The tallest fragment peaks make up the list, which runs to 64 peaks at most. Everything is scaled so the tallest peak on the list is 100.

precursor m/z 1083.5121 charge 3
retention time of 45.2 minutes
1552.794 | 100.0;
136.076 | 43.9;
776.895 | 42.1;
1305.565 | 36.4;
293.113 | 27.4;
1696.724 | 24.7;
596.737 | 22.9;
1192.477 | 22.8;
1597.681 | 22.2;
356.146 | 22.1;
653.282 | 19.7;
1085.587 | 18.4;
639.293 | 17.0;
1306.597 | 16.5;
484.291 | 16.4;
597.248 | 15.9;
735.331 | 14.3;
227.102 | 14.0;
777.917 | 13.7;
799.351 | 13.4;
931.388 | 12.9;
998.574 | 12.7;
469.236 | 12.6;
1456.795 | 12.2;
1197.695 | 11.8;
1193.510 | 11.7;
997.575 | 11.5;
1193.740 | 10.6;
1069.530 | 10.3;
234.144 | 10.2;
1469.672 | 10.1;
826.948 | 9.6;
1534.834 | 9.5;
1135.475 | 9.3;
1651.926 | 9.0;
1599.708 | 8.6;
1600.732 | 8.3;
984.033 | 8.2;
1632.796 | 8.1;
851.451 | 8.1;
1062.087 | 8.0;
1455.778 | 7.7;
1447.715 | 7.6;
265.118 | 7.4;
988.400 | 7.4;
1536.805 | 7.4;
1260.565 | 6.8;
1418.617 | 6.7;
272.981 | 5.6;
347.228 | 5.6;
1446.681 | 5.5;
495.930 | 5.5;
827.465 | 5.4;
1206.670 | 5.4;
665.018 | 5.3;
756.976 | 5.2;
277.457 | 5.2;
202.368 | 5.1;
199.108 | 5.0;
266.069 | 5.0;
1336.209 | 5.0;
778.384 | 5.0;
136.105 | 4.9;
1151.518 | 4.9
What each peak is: y2 234.144; y3 347.228; y4 484.291; y14 1552.794; y14^2+ 776.895; b9 988.400; b10 1135.475; b11 1192.477; b11^2+ 596.737; b12 1305.565; b12^2+ 653.282; b14 1597.681; b14^2+ 799.351; b15 1696.724; b23-H2O^2+ 1260.565; internal PE-CO 199.108; internal PE 227.102; internal YE-CO 265.118; internal YE 293.113; internal PEE 356.146; Imm-Y 136.076
ID: MGEDM[Oxidation]HTIGFGIYEVPEELSGQTNIHLSK - weak or M[Oxidation]GEDMHTIGFGIYEVPEELSGQTNIHLSK - weak
The peaks do not settle the modification site.
Source protein: Calpain-2 catalytic subunit (CAPN2, P17655); Residues: 422-450; Measured neutral mass: 3247.514 Da

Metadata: The sample derives from Homo sapiens. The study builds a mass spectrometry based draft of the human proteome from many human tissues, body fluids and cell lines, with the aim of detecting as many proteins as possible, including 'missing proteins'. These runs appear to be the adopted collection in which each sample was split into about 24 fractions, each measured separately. The digest was prepared with trypsin. Tandem mass spectra were obtained by HCD.